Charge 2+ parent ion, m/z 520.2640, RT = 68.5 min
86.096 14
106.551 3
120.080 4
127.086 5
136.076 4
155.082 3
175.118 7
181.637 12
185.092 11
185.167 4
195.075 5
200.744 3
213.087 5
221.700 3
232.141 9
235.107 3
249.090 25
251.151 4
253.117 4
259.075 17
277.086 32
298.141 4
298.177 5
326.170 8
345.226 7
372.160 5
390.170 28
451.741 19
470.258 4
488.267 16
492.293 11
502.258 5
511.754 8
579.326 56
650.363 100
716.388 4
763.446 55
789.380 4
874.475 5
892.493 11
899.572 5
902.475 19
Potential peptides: {"M[Oxidation]ELASFLGR": 0.99}
Mods: oxidation on M1; Elemental formula: C45H74N12O14S; Calculated monoisotopic mass: 1038.5168 Da; Precursor mass error: -3.2 ppm; Intensity explained: 76%; Backbone bonds with an ion: 8 of 8; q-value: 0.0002; Neutral mass: 1038.513 Da; Order taken from the database: none
What each peak is: 175.118 -> y1+; 232.141 -> y2+; 345.226 -> y3+; 492.293 -> y4+; 579.326 -> y5+; 650.363 -> y6+; 763.446 -> y7+; 892.493 -> y8+; 277.086 -> b2+; 390.170 -> b3+; 874.475 -> y8-H2O+; 213.087 -> b2-CH4SO+; 259.075 -> b2-H2O+; 326.170 -> b3-CH4SO+; 372.160 -> b3-H2O+; 249.090 -> a2+; 488.267 -> precursor-CH4SO++; 511.754 -> precursor-NH3++; 235.107 -> internal-SF; 86.096 -> L/I immonium; 120.080 -> F immonium

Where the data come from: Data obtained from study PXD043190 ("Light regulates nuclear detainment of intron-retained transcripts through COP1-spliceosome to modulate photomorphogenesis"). Biological source: Arabidopsis thaliana. Experimental condition: genotype: DCS3 overexpression (HA tag); treatment: immunoprecipitation bait DCS3 (HA tag). Cleavage enzyme: trypsin. Spectra were acquired by HCD fragmentation; the instrument was Orbitrap Fusion.